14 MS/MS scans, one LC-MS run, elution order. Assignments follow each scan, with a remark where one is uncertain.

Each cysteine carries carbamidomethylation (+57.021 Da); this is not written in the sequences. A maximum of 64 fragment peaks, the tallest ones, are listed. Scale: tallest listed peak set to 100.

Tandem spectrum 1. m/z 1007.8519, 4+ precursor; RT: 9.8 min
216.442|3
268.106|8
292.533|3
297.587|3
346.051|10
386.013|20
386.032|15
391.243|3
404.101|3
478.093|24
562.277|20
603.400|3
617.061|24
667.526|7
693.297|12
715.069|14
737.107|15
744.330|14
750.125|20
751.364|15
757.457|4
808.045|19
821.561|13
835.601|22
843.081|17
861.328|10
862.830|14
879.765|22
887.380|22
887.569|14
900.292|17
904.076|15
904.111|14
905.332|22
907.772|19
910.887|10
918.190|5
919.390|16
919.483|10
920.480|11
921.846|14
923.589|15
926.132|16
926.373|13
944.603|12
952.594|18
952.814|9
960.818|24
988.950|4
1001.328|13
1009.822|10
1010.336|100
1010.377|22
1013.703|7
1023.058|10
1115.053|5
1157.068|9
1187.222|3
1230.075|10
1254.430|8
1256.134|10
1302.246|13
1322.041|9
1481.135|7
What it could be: unidentified

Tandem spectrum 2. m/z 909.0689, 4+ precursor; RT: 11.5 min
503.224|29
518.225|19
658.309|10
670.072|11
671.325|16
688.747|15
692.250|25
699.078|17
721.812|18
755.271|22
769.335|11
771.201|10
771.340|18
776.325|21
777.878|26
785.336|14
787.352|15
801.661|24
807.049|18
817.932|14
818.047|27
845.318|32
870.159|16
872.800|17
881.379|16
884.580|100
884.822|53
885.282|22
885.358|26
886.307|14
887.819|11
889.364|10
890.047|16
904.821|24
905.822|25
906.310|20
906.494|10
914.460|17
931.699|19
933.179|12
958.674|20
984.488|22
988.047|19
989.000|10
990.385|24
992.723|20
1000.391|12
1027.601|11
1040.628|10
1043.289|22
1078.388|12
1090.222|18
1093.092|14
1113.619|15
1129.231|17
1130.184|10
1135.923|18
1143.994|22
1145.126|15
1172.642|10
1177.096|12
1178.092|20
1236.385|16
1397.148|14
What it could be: none found

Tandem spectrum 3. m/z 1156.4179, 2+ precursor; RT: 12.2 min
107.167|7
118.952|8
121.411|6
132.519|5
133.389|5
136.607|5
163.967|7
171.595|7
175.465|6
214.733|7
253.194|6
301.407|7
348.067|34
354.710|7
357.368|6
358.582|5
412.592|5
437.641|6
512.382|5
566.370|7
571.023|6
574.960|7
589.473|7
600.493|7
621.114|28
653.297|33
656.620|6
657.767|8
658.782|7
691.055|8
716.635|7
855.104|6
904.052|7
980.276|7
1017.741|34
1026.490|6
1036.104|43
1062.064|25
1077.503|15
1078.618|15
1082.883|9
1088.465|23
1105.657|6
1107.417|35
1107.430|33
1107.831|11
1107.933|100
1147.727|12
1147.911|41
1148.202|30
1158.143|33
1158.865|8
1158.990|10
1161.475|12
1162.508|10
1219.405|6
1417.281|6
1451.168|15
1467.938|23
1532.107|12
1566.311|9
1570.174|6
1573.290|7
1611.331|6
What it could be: unidentified

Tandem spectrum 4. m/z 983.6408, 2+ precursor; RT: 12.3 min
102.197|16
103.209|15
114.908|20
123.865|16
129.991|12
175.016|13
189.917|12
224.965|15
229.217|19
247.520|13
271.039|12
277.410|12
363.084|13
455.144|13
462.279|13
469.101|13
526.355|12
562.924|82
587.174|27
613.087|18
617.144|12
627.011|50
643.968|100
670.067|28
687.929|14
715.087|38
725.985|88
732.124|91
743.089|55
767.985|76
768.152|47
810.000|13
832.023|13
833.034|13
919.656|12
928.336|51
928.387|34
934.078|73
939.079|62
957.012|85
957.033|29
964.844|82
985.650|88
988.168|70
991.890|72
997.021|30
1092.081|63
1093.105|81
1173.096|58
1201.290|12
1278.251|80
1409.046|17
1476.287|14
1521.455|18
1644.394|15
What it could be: none found

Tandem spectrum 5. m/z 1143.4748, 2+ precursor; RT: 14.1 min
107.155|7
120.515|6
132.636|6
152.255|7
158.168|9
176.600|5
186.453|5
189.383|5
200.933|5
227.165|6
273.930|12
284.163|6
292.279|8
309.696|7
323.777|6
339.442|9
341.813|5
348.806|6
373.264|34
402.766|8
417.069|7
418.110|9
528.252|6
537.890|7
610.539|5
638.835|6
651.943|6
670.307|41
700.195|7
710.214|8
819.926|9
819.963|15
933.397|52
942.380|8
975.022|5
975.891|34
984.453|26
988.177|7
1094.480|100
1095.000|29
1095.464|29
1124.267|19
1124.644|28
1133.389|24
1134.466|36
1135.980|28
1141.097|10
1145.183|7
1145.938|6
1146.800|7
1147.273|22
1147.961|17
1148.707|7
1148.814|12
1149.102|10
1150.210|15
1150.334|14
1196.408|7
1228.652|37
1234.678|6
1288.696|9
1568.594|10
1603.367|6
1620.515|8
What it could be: unknown

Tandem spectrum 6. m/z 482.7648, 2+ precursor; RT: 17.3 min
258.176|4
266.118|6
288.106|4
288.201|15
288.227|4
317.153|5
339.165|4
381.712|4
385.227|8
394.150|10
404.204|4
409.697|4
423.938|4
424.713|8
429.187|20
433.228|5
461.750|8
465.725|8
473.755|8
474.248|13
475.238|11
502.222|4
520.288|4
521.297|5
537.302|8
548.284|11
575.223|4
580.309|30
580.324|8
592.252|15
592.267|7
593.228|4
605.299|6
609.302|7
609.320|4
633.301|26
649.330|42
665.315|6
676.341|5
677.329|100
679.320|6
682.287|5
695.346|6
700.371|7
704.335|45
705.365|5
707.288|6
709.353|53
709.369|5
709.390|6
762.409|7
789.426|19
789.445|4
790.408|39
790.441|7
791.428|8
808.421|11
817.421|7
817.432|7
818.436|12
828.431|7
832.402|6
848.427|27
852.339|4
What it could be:
1. VREYELR (strong)
Peak labels: 288.20 y2; 339.17 b5^2; 424.71 y6-NH3^2; 433.23 y6^2; 473.76 prec-H2O^2; 474.25 prec-NH3^2; 520.29 a4; 548.28 b4; 580.31 y4; 649.33 a5; 677.33 b5; 709.35 y5; 762.41 a6; 790.41 b6; 848.43 y6-NH3

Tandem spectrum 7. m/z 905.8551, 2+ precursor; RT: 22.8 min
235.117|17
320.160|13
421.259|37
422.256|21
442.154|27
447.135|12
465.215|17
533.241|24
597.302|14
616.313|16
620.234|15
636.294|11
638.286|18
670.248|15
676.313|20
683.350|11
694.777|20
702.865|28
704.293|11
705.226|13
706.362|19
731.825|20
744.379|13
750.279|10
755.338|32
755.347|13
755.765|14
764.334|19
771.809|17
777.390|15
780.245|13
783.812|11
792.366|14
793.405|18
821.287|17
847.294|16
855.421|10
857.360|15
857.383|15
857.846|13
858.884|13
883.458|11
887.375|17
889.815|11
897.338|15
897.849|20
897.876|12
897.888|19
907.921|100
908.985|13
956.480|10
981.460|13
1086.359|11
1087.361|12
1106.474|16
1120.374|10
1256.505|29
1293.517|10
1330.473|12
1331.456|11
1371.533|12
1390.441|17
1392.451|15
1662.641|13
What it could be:
1. IAVHPDY[Phospho]QGMGY[Phospho]GSR (very weak)
Peak labels: 421.26 b4; 750.28 y6; 897.34 prec-NH3^2; 1390.44 y11

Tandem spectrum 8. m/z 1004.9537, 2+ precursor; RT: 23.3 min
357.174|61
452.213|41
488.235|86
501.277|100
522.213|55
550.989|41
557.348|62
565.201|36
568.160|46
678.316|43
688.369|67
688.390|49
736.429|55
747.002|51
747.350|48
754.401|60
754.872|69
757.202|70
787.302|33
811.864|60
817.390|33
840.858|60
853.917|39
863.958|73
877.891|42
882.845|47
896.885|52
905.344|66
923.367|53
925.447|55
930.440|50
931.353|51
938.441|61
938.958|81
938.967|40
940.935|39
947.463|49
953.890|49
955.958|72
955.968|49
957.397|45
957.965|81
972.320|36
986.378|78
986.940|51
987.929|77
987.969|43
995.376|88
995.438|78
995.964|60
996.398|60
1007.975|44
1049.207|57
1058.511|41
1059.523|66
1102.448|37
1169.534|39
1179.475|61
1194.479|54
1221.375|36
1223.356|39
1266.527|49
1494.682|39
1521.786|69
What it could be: not identified

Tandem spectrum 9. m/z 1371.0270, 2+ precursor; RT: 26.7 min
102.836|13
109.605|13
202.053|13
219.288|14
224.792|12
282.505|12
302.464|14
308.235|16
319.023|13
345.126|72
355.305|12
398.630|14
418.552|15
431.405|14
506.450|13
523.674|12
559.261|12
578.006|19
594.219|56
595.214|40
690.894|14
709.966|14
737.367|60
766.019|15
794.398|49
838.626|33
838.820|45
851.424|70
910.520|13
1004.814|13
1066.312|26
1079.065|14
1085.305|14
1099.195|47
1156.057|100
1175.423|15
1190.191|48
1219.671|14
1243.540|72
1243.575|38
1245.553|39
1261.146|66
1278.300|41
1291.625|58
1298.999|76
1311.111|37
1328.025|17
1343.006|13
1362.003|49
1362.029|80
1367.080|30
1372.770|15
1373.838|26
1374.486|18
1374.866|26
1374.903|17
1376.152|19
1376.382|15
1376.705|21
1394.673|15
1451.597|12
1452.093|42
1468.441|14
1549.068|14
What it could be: no confident match

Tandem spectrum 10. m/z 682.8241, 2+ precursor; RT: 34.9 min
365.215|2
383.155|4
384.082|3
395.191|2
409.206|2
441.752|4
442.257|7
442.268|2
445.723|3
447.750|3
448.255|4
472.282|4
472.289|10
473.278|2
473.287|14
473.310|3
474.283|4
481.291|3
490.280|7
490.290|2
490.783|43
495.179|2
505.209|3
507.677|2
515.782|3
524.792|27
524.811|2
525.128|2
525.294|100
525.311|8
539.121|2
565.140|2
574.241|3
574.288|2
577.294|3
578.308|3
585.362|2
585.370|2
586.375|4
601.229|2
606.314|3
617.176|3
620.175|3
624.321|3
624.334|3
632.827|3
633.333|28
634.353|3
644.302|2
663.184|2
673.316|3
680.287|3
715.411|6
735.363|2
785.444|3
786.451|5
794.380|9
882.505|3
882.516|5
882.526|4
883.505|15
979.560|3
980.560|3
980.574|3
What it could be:
1. [Acetyl]-M[Oxidation]GEM[Oxidation]QGALARAR (weak)
Peak labels: 473.29 y4; 586.38 y5

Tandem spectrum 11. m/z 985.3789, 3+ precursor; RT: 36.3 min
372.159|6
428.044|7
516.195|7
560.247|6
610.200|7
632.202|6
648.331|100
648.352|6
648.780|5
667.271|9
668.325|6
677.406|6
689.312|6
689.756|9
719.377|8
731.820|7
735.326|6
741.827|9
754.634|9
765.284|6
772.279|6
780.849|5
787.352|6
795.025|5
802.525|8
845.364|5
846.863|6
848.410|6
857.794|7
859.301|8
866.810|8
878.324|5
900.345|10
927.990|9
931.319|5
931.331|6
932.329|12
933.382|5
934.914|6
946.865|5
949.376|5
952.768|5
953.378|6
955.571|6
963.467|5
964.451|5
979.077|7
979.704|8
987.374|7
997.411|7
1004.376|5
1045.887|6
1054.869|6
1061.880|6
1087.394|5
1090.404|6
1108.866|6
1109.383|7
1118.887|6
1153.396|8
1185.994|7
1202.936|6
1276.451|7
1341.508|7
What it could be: no reliable match

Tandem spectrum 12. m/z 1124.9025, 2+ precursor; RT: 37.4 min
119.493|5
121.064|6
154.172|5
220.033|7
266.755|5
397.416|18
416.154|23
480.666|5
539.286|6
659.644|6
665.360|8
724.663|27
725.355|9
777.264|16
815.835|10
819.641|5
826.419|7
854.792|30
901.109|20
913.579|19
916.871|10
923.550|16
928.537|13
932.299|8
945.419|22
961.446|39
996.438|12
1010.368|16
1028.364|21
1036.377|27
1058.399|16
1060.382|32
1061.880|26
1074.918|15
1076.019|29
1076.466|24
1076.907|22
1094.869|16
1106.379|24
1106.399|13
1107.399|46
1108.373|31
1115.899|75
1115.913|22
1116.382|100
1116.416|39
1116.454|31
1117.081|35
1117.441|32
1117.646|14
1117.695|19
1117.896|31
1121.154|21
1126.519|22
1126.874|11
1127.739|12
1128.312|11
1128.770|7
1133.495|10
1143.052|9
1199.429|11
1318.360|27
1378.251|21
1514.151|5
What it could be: no reliable match

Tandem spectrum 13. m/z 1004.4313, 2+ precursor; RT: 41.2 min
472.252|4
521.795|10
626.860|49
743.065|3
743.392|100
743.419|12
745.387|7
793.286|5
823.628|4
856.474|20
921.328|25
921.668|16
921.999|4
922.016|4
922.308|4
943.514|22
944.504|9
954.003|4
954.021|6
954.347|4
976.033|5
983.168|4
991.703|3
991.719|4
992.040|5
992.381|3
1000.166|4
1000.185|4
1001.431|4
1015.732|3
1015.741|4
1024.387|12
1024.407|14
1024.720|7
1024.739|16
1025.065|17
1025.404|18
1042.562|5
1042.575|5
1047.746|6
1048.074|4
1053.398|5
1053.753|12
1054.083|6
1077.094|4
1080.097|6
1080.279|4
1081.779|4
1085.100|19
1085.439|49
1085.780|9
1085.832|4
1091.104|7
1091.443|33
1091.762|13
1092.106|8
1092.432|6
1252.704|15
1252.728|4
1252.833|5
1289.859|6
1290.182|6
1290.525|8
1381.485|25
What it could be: unknown

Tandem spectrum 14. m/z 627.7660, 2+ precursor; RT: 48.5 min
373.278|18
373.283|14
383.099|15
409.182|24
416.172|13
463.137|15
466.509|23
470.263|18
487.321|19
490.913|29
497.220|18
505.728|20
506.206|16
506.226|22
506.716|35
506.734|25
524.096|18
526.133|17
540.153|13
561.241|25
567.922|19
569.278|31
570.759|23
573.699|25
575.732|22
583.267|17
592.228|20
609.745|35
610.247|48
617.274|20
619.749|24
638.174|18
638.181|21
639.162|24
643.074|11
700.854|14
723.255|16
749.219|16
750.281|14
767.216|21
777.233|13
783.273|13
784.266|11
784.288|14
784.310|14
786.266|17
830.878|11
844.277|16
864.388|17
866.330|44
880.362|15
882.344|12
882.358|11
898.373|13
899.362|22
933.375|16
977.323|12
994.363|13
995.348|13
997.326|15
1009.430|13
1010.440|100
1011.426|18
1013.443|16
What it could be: no peptide assigned

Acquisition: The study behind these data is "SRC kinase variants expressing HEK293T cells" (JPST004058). Biological source: Homo sapiens. Lysate digested with EasyPep Mini kit; phosphopeptides enriched with High-Select TiO2 kit; LC-MS/MS. Proteolysis was carried out with trypsin.